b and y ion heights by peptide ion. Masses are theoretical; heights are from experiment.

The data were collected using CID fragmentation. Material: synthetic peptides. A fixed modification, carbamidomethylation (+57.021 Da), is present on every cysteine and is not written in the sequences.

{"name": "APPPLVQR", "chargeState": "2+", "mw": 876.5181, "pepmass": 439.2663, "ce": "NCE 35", "peaks": [[169.097,17,"b2+"],[175.119,1,"y1+"],[258.169,1,"y4++"],[266.150,5,"b3+"],[303.178,1,"y2+"],[306.695,1,"y5++"],[355.221,100,"y6++"],[363.203,1,"b4+"],[402.246,1,"y3+"],[403.748,34,"y7++"],[476.287,1,"b5+"],[515.330,1,"y4+"],[575.355,1,"b6+"],[612.383,14,"y5+"],[703.414,1,"b7+"],[709.436,97,"y6+"],[806.488,1,"y7+"]]}

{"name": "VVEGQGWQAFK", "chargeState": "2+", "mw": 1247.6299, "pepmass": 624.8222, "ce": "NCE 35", "peaks": [[199.144,16,"b2+"],[294.181,14,"y2+"],[328.187,12,"b3+"],[365.218,17,"y3+"],[368.692,1,"y6++"],[385.208,2,"b4+"],[432.722,3,"y7++"],[493.277,26,"y4+"],[513.267,18,"b5+"],[525.754,58,"y9++"],[570.288,6,"b6+"],[575.288,13,"y10++"],[679.356,14,"y5+"],[736.378,54,"y6+"],[756.367,14,"b7+"],[864.436,14,"y7+"],[884.426,12,"b8+"],[921.458,64,"y8+"],[955.463,14,"b9+"],[1050.500,100,"y9+"],[1102.532,29,"b10+"],[1149.569,1,"y10+"]]}

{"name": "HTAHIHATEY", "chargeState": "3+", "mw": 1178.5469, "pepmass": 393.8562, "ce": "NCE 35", "peaks": [[120.061,1,"b2++"],[155.579,1,"b3++"],[182.081,19,"y1+"],[224.109,1,"b4++"],[239.114,1,"b2+"],[310.151,1,"b3+"],[310.637,1,"y5++"],[311.124,1,"y2+"],[349.180,1,"b6++"],[384.699,2,"b7++"],[412.171,1,"y3+"],[435.222,7,"b8++"],[435.709,7,"y7++"],[447.210,1,"b4+"],[471.227,1,"y8++"],[483.209,1,"y4+"],[499.744,100,"b9++"],[521.751,1,"y9++"],[560.294,1,"b5+"],[620.267,1,"y5+"],[697.353,1,"b6+"],[733.352,1,"y6+"],[768.390,1,"b7+"],[870.410,1,"y7+"]]}

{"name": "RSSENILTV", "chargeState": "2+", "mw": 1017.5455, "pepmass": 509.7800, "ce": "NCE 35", "peaks": [[219.134,27,"y2+"],[244.140,1,"b2+"],[331.172,1,"b3+"],[332.218,9,"y3+"],[344.175,1,"b6++"],[400.717,10,"b7++"],[445.302,1,"y4+"],[451.241,100,"b8++"],[460.215,1,"b4+"],[559.345,1,"y5+"],[574.258,1,"b5+"],[687.342,18,"b6+"],[688.388,5,"y6+"],[775.420,1,"y7+"],[800.426,54,"b7+"],[862.452,1,"y8+"],[901.474,9,"b8+"]]}

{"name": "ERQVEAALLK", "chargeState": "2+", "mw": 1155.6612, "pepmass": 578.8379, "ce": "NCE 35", "peaks": [[258.181,1,"y5++"],[260.197,23,"y2+"],[286.151,4,"b2+"],[321.664,1,"b5++"],[322.703,1,"y6++"],[357.182,4,"b6++"],[372.237,1,"y7++"],[373.281,10,"y3+"],[392.701,12,"b7++"],[414.210,2,"b3+"],[436.266,1,"y8++"],[444.318,6,"y4+"],[449.243,15,"b8++"],[505.785,6,"b9++"],[513.278,7,"b4+"],[514.317,76,"y9++"],[515.355,24,"y5+"],[642.321,21,"b5+"],[644.398,7,"y6+"],[713.358,8,"b6+"],[743.466,3,"y7+"],[784.395,43,"b7+"],[871.525,6,"y8+"],[897.479,100,"b8+"],[1010.563,76,"b9+"],[1027.626,2,"y9+"]]}

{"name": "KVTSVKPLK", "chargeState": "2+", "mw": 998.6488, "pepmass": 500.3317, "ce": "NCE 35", "peaks": [[147.113,5,"y1+"],[208.629,1,"b4++"],[228.171,12,"b2+"],[243.176,1,"y4++"],[258.163,6,"b5++"],[260.197,8,"y2+"],[292.710,1,"y5++"],[322.211,3,"b6++"],[329.218,4,"b3+"],[336.226,2,"y6++"],[357.250,24,"y3+"],[386.750,11,"y7++"],[416.250,5,"b4+"],[427.279,2,"b8++"],[436.284,53,"y8++"],[485.345,27,"y4+"],[515.319,12,"b5+"],[584.413,9,"y5+"],[643.414,19,"b6+"],[671.445,19,"y6+"],[740.466,4,"b7+"],[772.493,100,"y7+"],[853.551,53,"b8+"],[871.561,83,"y8+"]]}

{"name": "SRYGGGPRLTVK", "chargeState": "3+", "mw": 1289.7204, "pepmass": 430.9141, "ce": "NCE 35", "peaks": [[147.113,7,"y1+"],[174.118,1,"y3++"],[204.106,1,"b3++"],[230.660,1,"y4++"],[232.616,1,"b4++"],[244.140,1,"b2+"],[246.181,1,"y2+"],[261.127,1,"b5++"],[289.638,1,"b6++"],[308.711,1,"y5++"],[338.164,1,"b7++"],[347.229,1,"y3+"],[357.237,1,"y6++"],[385.748,1,"y7++"],[407.204,1,"b3+"],[414.259,1,"y8++"],[416.215,10,"b8++"],[442.769,1,"y9++"],[460.313,1,"y4+"],[464.225,1,"b4+"],[472.757,2,"b9++"],[521.247,1,"b5+"],[523.281,31,"b10++"],[524.301,7,"y10++"],[572.815,100,"b11++"],[578.268,2,"b6+"],[602.352,1,"y11++"],[616.414,1,"y5+"],[675.321,1,"b7+"],[713.467,1,"y6+"],[770.488,1,"y7+"],[827.510,1,"y8+"],[831.422,1,"b8+"],[884.531,1,"y9+"],[944.506,1,"b9+"],[1045.554,1,"b10+"],[1047.595,1,"y10+"]]}

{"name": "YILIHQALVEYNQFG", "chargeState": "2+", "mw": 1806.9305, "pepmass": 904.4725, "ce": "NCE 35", "peaks": [[277.155,1,"b2+"],[351.166,2,"y3+"],[390.239,4,"b3+"],[420.242,1,"b7++"],[465.209,5,"y4+"],[503.323,1,"b4+"],[526.319,1,"b9++"],[590.840,1,"b10++"],[628.273,12,"y5+"],[640.382,2,"b5+"],[653.315,1,"y11++"],[672.372,2,"b11++"],[709.857,1,"y12++"],[729.393,3,"b12++"],[757.315,36,"y6+"],[766.399,6,"y13++"],[768.440,4,"b6+"],[793.422,36,"b13++"],[822.941,1,"y14++"],[839.477,13,"b7+"],[856.384,15,"y7+"],[866.956,42,"b14++"],[952.561,26,"b8+"],[969.468,5,"y8+"],[1040.505,1,"y9+"],[1051.630,100,"b9+"],[1168.563,1,"y10+"],[1180.672,37,"b10+"],[1305.622,4,"y11+"],[1343.736,20,"b11+"],[1418.706,1,"y12+"],[1457.779,6,"b12+"],[1531.790,1,"y13+"],[1585.837,2,"b13+"],[1644.874,1,"y14+"]]}

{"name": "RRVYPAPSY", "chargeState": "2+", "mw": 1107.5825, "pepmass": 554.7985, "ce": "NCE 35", "peaks": [[182.081,4,"y1+"],[269.113,20,"y2+"],[288.174,2,"b4++"],[313.210,8,"b2+"],[336.701,9,"b5++"],[366.166,100,"y3+"],[372.219,30,"b6++"],[412.278,13,"b3+"],[420.746,29,"b7++"],[437.203,7,"y4+"],[464.262,39,"b8++"],[534.256,24,"y5+"],[575.341,19,"b4+"],[672.394,3,"b5+"],[697.319,17,"y6+"],[743.431,35,"b6+"],[796.388,2,"y7+"],[840.484,1,"b7+"],[927.516,1,"b8+"],[952.489,4,"y8+"]]}

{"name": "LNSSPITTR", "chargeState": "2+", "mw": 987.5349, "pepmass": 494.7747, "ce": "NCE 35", "peaks": [[175.119,3,"y1+"],[228.134,34,"b2+"],[276.167,3,"y2+"],[294.179,4,"y5++"],[315.166,9,"b3+"],[337.695,1,"y6++"],[377.214,8,"y3+"],[381.211,3,"y7++"],[402.198,13,"b4+"],[438.233,7,"y8++"],[490.298,1,"y4+"],[499.251,1,"b5+"],[587.351,80,"y5+"],[612.335,3,"b6+"],[674.383,22,"y6+"],[713.383,2,"b7+"],[761.415,100,"y7+"],[814.430,1,"b8+"],[875.458,5,"y8+"]]}

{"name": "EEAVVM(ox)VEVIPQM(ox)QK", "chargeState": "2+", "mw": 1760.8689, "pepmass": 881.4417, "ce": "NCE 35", "peaks": [[259.092,1,"b2+"],[275.171,1,"y2+"],[330.130,1,"b3+"],[422.207,1,"y3+"],[429.198,1,"b4+"],[430.239,1,"y7++"],[528.266,2,"b5+"],[544.294,1,"y9++"],[550.265,1,"y4+"],[617.812,1,"y10++"],[647.318,100,"y5+"],[667.346,1,"y11++"],[675.302,3,"b6+"],[716.881,1,"y12++"],[752.399,2,"y13++"],[760.402,17,"y6+"],[774.370,6,"b7+"],[859.471,7,"y7+"],[903.413,4,"b8+"],[988.513,12,"y8+"],[1002.481,14,"b9+"],[1087.582,8,"y9+"],[1115.565,47,"b10+"],[1212.618,1,"b11+"],[1234.617,8,"y10+"],[1333.685,6,"y11+"],[1340.677,1,"b12+"],[1432.754,1,"y12+"],[1487.712,1,"b13+"],[1503.791,1,"y13+"],[1615.771,1,"b14+"]]}